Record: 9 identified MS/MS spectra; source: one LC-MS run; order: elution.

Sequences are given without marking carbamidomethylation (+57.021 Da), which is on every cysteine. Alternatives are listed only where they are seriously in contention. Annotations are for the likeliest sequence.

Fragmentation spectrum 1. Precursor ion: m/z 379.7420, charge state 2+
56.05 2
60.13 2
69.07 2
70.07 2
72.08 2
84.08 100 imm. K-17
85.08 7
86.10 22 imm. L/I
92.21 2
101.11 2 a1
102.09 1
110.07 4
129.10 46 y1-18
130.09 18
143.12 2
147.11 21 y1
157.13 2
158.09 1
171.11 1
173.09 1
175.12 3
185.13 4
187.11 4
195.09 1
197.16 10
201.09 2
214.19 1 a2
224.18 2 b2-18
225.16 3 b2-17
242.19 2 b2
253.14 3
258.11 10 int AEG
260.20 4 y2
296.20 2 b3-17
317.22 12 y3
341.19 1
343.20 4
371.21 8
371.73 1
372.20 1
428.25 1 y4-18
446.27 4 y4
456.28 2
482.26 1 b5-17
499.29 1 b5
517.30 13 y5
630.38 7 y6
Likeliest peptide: KLAEGLK (firm, 99%)
Precursor mass error: -0.5 ppm
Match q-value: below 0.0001

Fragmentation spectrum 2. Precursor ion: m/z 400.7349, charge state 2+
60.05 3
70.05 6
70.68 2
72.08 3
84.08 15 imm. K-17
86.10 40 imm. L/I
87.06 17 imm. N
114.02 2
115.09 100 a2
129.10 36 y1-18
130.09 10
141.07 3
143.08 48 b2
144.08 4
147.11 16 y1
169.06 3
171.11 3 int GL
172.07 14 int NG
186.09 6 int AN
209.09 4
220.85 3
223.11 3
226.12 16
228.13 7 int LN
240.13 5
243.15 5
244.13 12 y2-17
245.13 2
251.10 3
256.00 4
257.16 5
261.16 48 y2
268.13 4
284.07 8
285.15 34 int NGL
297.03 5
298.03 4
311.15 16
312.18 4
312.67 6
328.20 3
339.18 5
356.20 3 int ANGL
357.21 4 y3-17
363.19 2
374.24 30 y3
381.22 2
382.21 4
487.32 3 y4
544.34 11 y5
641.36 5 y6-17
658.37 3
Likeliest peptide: AANGLLNK (firm, 99%)
Precursor mass error: +0.1 ppm
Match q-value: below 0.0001

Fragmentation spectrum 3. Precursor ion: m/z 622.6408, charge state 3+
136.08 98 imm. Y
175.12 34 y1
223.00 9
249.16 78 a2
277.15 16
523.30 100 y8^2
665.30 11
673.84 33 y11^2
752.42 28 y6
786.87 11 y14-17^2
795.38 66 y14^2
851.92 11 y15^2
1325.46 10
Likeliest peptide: YIGADGEDHRPVMIHR (good, 90%)
Precursor mass error: +0.2 ppm
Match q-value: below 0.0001

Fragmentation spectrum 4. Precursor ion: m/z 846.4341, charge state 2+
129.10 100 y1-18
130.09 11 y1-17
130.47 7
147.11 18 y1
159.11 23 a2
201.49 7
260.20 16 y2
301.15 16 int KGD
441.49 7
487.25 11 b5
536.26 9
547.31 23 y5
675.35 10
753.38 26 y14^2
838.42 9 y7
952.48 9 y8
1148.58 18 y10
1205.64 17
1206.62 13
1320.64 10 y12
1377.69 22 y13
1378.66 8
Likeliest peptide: SVKGDGPVNYQGTEIK (firm, 99%)
Precursor mass error: +0.6 ppm
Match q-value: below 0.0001

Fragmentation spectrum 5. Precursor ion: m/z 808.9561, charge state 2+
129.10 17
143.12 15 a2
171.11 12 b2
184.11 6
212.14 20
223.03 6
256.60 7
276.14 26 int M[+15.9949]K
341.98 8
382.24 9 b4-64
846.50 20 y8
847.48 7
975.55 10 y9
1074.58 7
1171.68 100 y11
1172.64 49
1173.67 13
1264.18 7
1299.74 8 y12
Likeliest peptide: AVM[+15.9949]KPVEGTILTVSR (good, 90%)
Precursor mass error: +0.6 ppm
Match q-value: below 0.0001

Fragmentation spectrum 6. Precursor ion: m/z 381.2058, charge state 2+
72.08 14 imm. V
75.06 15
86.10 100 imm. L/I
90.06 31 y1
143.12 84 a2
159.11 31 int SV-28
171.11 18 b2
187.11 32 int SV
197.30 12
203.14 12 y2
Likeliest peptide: GISVSDLA (good, 90%)
Precursor mass error: +0.5 ppm
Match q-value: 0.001

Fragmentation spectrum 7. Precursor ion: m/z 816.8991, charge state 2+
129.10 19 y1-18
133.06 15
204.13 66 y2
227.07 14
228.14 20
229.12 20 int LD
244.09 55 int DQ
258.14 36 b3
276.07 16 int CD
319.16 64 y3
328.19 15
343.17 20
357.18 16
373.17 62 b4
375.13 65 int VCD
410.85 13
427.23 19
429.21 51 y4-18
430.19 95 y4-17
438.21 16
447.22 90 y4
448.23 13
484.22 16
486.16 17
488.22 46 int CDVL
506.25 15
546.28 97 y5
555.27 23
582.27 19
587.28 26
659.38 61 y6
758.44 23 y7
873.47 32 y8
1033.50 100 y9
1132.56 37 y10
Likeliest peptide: SGLDQVCDVLVQDGK (firm, 99%)
Precursor mass error: +0.7 ppm
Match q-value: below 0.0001

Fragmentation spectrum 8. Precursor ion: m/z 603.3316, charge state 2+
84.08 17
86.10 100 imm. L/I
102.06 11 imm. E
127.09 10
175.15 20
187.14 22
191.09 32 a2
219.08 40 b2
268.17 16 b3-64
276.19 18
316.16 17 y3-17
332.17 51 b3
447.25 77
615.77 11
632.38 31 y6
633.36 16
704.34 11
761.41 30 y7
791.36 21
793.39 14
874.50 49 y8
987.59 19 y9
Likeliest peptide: M[+15.9949]AILESVLASR (good, 90%)
Precursor mass error: +0.1 ppm
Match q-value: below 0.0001

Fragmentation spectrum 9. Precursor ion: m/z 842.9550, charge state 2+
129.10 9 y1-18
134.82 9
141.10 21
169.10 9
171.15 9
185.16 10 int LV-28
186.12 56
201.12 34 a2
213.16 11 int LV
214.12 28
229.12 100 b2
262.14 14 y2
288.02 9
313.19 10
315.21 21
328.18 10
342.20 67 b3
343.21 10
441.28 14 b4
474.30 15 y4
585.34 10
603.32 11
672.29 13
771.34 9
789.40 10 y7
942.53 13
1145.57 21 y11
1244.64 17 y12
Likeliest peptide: VELVVGDIADAELVDK (good, 90%)
Precursor mass error: +1.4 ppm
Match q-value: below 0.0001

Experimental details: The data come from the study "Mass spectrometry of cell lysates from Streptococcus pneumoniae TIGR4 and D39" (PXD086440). Organisms in this study: Streptococcus pneumoniae TIGR4 and Streptococcus pneumoniae D39. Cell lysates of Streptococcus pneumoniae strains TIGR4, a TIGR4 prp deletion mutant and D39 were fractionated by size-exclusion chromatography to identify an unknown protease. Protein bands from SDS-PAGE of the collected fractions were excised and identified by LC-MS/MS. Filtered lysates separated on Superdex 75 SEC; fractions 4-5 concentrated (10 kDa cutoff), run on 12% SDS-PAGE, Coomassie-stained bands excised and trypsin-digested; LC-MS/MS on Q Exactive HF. Experimental condition: strain: D39; genotype: wild type; material: cell lysate; extract: size-exclusion fractions 4-5, >10 kDa, SDS-PAGE band. Digestion protease: trypsin. The spectra were recorded on Q Exactive HF.